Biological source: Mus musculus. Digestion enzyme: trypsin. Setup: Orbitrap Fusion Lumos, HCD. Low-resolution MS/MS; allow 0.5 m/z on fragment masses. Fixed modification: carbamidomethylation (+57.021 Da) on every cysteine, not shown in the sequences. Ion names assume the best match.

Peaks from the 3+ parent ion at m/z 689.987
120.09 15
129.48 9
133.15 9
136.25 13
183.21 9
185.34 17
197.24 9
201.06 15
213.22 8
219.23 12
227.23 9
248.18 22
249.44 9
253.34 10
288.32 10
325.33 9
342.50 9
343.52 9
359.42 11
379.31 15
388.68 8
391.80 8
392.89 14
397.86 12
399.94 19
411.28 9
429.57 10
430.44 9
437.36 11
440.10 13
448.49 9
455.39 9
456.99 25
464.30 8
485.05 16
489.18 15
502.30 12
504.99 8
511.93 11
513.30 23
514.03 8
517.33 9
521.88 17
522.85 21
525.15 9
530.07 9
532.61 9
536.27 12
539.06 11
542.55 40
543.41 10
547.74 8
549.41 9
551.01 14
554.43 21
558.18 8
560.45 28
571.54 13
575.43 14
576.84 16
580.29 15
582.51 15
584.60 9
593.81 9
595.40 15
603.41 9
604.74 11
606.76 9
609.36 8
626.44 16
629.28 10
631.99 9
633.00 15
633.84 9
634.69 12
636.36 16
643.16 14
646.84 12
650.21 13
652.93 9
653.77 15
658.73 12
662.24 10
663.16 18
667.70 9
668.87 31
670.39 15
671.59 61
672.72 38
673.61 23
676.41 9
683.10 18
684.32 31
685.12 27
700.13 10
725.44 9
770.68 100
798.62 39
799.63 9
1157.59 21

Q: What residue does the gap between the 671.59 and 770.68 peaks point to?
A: With a residue mass of 99.07, valine (V) matches the gap of 99.09.

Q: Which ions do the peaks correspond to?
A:
m/z 248.18: y2
m/z 379.31: y3
m/z 542.55: y4
m/z 671.59: y5
m/z 770.68: y6
m/z 551.01: y9++
m/z 1157.59: y10
m/z 253.34: b2
m/z 455.39: b4
m/z 554.43: b5
m/z 342.50: b6++
m/z 798.62: b7
m/z 399.94: b7++
m/z 485.05: b9++
m/z 650.21: b12++
m/z 437.36: b4-H2O
m/z 684.32: precursor-H2O+++
m/z 136.25: imm(Y)
m/z 543.41: y4 isotope
m/z 799.63: b7 isotope

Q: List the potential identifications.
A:
1. DHTTVEDLGGCLVEYMTK: 0.99